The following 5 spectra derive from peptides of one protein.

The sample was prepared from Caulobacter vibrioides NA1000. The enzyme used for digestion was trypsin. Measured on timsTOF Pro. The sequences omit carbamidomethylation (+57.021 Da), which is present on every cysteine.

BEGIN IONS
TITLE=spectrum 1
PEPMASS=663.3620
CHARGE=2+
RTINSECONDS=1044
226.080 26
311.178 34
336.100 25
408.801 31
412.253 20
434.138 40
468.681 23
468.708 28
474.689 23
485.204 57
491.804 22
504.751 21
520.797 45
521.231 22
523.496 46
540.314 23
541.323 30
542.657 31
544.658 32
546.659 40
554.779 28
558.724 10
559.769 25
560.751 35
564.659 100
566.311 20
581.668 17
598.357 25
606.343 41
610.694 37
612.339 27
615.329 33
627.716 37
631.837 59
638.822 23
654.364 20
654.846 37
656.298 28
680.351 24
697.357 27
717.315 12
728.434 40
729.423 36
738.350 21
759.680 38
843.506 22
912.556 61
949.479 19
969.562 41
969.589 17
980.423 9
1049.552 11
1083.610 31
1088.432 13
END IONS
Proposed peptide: NQNGAIVAQSVPK [99%]
Fragment matches: y7 (728.434); y9 (912.556); y10 (969.562); y11 (1083.610); y12++ (606.343); b5 (485.204); b7 (697.357); y4-H2O (412.253); y5-H2O (540.314); y6-NH3 (612.339); b2-NH3 (226.080); p-H2O++ (654.364); p-NH3++ (654.846)

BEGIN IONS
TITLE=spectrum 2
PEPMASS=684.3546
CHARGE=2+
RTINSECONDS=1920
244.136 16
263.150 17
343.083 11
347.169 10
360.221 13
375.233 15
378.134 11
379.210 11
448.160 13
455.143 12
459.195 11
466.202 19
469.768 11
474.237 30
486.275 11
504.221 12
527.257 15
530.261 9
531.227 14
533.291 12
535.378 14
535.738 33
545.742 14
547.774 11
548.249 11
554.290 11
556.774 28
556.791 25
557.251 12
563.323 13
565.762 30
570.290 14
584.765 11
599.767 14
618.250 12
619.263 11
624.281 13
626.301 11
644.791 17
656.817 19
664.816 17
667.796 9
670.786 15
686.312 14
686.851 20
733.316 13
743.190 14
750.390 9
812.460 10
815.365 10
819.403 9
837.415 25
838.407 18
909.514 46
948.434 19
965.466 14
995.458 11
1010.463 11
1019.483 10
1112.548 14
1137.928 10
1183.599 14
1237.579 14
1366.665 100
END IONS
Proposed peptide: LAAFQSNTGVGFR [99%]
Fragment matches: y3 (379.210); y7 (750.390); y8 (837.415); y9 (965.466); y10 (1112.548); y10++ (556.774); y11 (1183.599); y8-H2O (819.403); y9-H2O++ (474.237); y10-H2O++ (547.774); y12-NH3 (1237.579)

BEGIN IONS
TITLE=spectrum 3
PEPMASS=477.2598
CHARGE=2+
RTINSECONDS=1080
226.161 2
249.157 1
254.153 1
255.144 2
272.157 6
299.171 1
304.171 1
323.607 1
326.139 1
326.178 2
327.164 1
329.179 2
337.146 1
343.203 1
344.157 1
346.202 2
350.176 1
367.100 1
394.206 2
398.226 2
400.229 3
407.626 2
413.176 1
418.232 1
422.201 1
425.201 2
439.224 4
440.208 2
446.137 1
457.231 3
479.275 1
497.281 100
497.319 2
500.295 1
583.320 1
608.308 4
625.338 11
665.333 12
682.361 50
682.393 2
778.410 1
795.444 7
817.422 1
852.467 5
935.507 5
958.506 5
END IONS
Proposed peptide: TGLGQPGAPR [99%]
Fragment matches: y3 (343.203); y4 (400.229); y5 (497.281); y6 (625.338); y8 (795.444); y8++ (398.226); y9 (852.467); b3 (272.157); b4 (329.179); y2-NH3 (255.144); y3-NH3 (326.178); y6-NH3 (608.308); y8-NH3 (778.410); b5-H2O (439.224); b5-NH3 (440.208); LGQ internal (299.171)

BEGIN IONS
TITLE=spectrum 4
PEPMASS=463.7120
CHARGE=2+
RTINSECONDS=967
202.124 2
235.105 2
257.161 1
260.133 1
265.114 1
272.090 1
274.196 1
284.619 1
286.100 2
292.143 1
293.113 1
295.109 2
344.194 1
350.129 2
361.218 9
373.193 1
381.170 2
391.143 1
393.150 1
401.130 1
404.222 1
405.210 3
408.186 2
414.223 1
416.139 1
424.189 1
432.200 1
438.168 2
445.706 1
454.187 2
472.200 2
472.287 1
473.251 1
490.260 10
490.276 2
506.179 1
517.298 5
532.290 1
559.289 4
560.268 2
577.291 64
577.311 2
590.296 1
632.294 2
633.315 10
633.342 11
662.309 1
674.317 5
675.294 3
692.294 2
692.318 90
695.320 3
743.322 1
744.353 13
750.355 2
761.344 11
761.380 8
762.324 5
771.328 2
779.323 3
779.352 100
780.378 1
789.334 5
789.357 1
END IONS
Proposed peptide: FSDSQ(+0.98)SVR [99%]
Fragment matches: y3 (361.218); y4 (490.260); y5 (577.291); y6 (692.318); y7 (779.352); b2 (235.105); y2-NH3 (257.161); y3-NH3 (344.194); y5-NH3 (560.268); y6-NH3 (675.294); y7-H2O (761.344); y7-NH3 (762.324); y7-H2O++ (381.170)

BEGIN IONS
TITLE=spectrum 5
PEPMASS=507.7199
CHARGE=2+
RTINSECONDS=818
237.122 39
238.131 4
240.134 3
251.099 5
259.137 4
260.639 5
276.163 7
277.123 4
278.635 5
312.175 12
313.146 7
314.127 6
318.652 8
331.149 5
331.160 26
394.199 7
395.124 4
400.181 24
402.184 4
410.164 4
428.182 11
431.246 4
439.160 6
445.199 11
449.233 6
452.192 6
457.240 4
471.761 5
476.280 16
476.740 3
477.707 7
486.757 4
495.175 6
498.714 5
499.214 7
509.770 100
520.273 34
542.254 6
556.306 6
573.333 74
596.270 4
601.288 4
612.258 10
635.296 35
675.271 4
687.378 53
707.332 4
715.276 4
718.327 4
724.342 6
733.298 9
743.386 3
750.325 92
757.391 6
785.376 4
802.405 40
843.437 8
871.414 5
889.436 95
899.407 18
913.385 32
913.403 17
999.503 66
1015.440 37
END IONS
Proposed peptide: TYDDAHHR [99%]
Fragment matches: y2 (312.175); y3 (449.233); y4 (520.273); y4++ (260.639); y5 (635.296); y6 (750.325); y7 (913.385); b4 (495.175); y6-NH3 (733.298); a2 (237.122); p-H2O++ (498.714); p-NH3++ (499.214)

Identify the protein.
TonB-dependent receptor (CCNA_00210, A0A0H3C4Q2).

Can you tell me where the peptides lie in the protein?
NQNGAIVAQSVPK (45-57), LAAFQSNTGVGFR (263-275), FSDSQSVR (399-406), TYDDAHHR (410-417), TGLGQPGAPR (784-793).

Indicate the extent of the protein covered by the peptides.
Covered: 52 of 803 residues = 6%.